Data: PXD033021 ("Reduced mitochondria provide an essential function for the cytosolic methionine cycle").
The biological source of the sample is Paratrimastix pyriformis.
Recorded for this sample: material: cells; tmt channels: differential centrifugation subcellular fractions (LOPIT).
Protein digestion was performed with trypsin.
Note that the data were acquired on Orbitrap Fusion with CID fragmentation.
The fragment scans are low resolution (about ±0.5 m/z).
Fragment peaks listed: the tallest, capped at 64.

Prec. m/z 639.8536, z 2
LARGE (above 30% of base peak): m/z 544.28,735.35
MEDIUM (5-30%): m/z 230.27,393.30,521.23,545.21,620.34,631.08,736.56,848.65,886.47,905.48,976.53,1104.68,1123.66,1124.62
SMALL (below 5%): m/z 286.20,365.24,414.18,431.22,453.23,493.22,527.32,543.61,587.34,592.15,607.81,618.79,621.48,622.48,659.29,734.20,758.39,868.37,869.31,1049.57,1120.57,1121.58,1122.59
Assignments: 365.24 (a1+), 393.30 (b1+), 414.18 (y4-NH3+), 431.22 (y4+), 521.23 (b2+), 527.32 (y5-NH3+), 544.28 (y5+), 545.21 (y5+ isotope), 620.34 (b3+), 621.48 (b3+ isotope), 631.08 (precursor-H2O++), 659.29 (y6+), 735.35 (b4+), 758.39 (y7+), 886.47 (y8+), 905.48 (b6+), 976.53 (b7+), 1104.68 (b8+)
Best match: [TMT6plex]-YQVDIGAQR (99%)
PTMs: a TMT 6/10/11-plex tag on the N-terminus
Molecular formula: C53[13C]4H92N15[15N]O17
Precursor error: -0.3 ppm
Share of listed intensity explained: 80%
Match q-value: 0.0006
Source protein: DNA-directed RNA polymerase subunit (PAPYR_4329, A0ABQ8UK52)
Residues: 1679-1687
Precursor neutral mass: 1277.693 Da
Order not shown by the fragments: none